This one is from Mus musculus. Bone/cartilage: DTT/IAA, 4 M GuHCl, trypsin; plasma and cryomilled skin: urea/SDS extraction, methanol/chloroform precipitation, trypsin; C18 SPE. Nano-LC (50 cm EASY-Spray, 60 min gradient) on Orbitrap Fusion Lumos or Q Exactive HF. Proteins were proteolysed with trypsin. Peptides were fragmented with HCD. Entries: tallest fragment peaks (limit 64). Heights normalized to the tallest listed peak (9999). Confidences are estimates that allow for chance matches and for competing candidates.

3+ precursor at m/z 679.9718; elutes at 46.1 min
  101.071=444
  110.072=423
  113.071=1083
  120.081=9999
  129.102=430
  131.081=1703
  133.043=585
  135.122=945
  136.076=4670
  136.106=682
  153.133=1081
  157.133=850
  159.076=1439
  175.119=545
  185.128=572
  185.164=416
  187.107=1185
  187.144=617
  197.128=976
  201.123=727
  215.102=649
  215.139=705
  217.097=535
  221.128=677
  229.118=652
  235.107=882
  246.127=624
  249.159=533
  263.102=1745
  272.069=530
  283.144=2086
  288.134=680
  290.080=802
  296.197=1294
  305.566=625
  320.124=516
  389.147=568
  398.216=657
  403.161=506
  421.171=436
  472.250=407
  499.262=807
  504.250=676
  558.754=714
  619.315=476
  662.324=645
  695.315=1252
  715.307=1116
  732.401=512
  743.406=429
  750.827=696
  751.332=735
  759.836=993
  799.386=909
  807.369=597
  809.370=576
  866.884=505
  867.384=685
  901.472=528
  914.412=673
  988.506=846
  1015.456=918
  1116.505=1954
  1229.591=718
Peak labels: 153.13: y_1, 398.22: y_4, 499.26: y_5, 662.32: y_6, 799.39: y_7, 914.41: y_8, 1015.46: y_9, 1116.51: y_10, 558.75: y_10^2, 1229.59: y_11, 695.32: y_12^2, 759.84: y_13^2, 809.37: y_14^2, 866.88: y_15^2, 159.08: b_2, 421.17: b_4, 135.12: y_1-H2O, 136.11: y_1-NH3, 750.83: y_13-H2O^2, 288.13: b_3-H2O, 403.16: b_4-H2O, 131.08: a_2, 187.11: int. DV-CO, 187.14: int. LT-CO, 197.13: int. LT-H2O, 201.12: int. VE-CO, 215.10: int. DV, 215.14: int. LT, 229.12: int. VE, 235.11: int. FD-CO, 263.10: int. FD, 272.07: int. EC(+57.02)-H2O, 290.08: int. EC(+57.02), 389.15: int. VEC(+57.02), 110.07: immonium H, 120.08: immonium F, 133.04: immonium C(cam), 136.08: immonium Y, 751.33: y_13-H2O^2 isotope, 867.38: y_15^2 isotope
Possible peptides:
  GTFDVEC(+57.02)LTTDHYTGGMK(+6.02): confident
Monoisotopic mass: 2036.8915 Da
Mass error: +1.0 ppm
Intensity explained: 73%
Backbone bonds with an ion: 14 of 17
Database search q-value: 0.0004
Measured neutral mass: 2036.894 Da
Residues the ladder does not order: G1-T2, G15-M17